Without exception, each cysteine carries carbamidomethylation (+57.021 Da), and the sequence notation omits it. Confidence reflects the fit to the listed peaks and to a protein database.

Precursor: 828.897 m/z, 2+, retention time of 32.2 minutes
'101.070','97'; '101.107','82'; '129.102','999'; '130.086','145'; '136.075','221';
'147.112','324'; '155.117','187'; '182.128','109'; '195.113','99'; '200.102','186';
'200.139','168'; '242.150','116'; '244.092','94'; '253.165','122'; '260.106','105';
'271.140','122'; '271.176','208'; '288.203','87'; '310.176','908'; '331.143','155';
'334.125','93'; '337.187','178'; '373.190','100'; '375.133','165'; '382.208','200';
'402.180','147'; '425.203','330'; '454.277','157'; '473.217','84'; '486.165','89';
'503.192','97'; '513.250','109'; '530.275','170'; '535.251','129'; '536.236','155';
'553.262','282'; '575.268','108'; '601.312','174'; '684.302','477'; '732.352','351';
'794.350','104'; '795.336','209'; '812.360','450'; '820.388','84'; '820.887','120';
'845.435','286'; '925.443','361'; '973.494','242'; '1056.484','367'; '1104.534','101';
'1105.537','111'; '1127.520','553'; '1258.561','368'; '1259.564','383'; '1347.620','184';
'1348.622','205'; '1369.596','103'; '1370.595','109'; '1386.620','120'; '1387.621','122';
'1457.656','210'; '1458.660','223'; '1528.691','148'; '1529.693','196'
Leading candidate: KAAQMAMIQMQDYK - confident
Monoisotopic mass: 1655.7834 Da
Matched intensity: 93%
Bond coverage: 13 of 13
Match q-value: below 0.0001
Order not fixed by the main ion series: none
Fragment annotation:
101.070	imm(Q)
101.107	a1
129.102	y1-H2O
130.086	y1-NH3
136.075	imm(Y)
147.112	y1
182.128	b2-H2O
200.102	int. AQ
200.139	b2
242.150	int. IQ
244.092	int. QD
253.165	b3-H2O
260.106	int. QM
271.140	int. AAQ
271.176	b3
310.176	y2
331.143	int. AQM
334.125	int. MAM
373.190	int. MIQ
375.133	int. MQD
382.208	b4-NH3
402.180	int. AAQM
425.203	y3
503.192	int. QMQD
513.250	b5-NH3
530.275	b5
535.251	y4-H2O
536.236	y4-NH3
553.262	y4
601.312	b6
684.302	y5
732.352	b7
794.350	y6-H2O
795.336	y6-NH3
812.360	y6
820.388	precursor-NH3++
820.887	precursor-NH3++ 13C
845.435	b8
925.443	y7
973.494	b9
1056.484	y8
1104.534	b10
1105.537	b10 13C
1127.520	y9
1258.561	y10
1259.564	y10 13C
1347.620	b12
1348.622	b12 13C
1369.596	y11-NH3
1370.595	y11-NH3 13C
1386.620	y11
1387.621	y11 13C
1457.656	y12
1458.660	y12 13C
1528.691	y13
1529.693	y13 13C

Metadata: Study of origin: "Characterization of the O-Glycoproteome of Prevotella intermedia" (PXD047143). Source organism: Prevotella intermedia ATCC 25611 = DSM 20706. The sample: strain: ATCC 25611. The protease used was trypsin. The instrument used was Orbitrap Fusion Lumos.